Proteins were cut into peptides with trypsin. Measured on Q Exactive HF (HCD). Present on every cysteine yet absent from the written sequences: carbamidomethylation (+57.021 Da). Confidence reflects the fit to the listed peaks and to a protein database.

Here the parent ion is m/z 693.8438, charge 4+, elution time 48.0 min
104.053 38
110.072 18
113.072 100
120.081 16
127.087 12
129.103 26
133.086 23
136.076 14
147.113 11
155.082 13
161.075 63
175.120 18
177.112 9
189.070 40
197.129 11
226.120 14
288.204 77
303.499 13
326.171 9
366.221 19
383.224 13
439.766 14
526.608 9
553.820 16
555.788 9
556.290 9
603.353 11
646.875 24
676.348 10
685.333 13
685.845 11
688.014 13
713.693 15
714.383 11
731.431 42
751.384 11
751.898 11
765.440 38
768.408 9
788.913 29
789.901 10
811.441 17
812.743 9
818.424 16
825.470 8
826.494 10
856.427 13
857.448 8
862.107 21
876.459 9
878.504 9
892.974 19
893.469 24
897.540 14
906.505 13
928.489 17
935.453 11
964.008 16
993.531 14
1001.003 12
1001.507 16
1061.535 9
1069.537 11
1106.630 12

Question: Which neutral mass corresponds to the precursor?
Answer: Evaluating 4 × (m/z − 1.00728) gives 2771.346 Da.

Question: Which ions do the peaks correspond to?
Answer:
y1 +R	175.120
y2 +L	288.204
y6	765.440
y6++	383.224
y7 +L	878.504
y7++	439.766
y8 +D	993.531
y9 +L	1106.630
y9++	553.820
y10++ +V	603.353
y11++ +S	646.875
y13++ +DQ	768.408
y17++	1001.003
y18++ +H	1069.537
y21+++ +TTI	818.424
y22+++ +M	862.107
b2 +GM	189.070
a2	161.075
int(DLP)	326.171
imm(M)	104.053
imm(H)	110.072
imm(Y)	136.076
y17++ M+1	1001.507

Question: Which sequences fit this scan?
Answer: GMMTTIHSYTNDQSVLDLPHKDLR
Confidence: high, 99%
Could also be: nothing close

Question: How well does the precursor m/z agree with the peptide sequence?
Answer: We calculate m/z 693.8415, so the error is +3.2 ppm.

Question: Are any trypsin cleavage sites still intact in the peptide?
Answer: 1: after K21.

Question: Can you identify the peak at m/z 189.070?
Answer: Ion: b2. m/z: 189.070. Corresponds to the first 2 residues (GM), charge 1+.